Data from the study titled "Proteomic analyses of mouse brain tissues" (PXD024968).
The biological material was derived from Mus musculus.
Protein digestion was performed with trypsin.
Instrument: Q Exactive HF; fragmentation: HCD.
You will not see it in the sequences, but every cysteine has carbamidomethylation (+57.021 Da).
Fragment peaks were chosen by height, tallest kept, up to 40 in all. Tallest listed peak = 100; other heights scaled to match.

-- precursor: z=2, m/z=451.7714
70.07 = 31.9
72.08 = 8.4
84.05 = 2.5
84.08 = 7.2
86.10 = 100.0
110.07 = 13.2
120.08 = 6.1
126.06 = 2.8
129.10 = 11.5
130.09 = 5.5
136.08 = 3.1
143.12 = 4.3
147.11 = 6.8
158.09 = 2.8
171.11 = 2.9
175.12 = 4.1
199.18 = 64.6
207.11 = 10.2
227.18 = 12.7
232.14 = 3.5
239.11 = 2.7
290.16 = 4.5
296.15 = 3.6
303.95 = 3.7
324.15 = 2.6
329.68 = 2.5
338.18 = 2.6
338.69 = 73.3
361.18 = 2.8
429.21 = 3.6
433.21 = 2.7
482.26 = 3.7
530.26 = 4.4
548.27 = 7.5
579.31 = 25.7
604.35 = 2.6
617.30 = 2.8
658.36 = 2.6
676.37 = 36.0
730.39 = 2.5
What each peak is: {"147.11": "y1 +K", "482.26": "y4 +SFT", "579.31": "y5 +P", "290.16": "y5++", "676.37": "y6 +P", "338.69": "y6++", "227.18": "b2 +LI", "129.10": "y1-H2O", "130.09": "y1-NH3", "658.36": "y6-H2O", "329.68": "y6-H2O++", "199.18": "a2", "429.21": "PPSF internal", "530.26": "PPSFT internal", "70.07": "P immonium", "84.08": "K-NH3 immonium", "86.10": "L/I immonium", "120.08": "F immonium"}
ID: LIPPSFTK [50%] / IIPPSFTK [50%]
The sequence fits with Ile and with Leu.
Observed mass: 901.528 Da